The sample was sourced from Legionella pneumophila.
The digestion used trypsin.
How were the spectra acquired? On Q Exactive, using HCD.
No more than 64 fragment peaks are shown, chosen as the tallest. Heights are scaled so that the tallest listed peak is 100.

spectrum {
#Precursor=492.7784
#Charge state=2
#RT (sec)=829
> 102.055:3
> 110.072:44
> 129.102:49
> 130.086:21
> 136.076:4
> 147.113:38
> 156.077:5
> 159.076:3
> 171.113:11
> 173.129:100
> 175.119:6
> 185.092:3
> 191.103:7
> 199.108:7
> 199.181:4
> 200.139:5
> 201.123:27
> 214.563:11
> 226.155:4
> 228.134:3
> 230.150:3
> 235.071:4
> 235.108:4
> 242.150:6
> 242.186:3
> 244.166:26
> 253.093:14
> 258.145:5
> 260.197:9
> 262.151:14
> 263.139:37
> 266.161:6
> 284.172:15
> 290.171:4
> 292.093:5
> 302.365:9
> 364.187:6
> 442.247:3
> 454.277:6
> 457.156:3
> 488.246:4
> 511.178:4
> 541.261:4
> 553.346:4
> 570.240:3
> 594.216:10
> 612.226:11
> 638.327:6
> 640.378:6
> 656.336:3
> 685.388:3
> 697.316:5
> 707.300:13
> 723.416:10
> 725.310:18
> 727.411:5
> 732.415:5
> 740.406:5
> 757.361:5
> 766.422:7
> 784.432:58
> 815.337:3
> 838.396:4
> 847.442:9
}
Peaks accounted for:
147.113 → y1 +K
284.172 → y2 +H
454.277 → y4 +GI
553.346 → y5 +V
640.378 → y6 +S
727.411 → y7 +S
784.432 → y8 +G
201.123 → b2 +SL
258.145 → b3 +G
129.102 → y1-H2O
130.086 → y1-NH3
266.161 → y2-H2O
766.422 → y8-H2O
173.129 → a2
230.150 → a3
171.113 → internal LG
110.072 → imm(H)
Suggested sequence: SLGSSVGIHK
Confidence in the match: secure, 99%
Could also be: none
Calculated monoisotopic mass: 983.5400 Da | Precursor error: +2.3 ppm | Matched intensity: 55% | Cleavages seen: 7 of 9 | Stretches of unproven order: S1-L2, G7-I8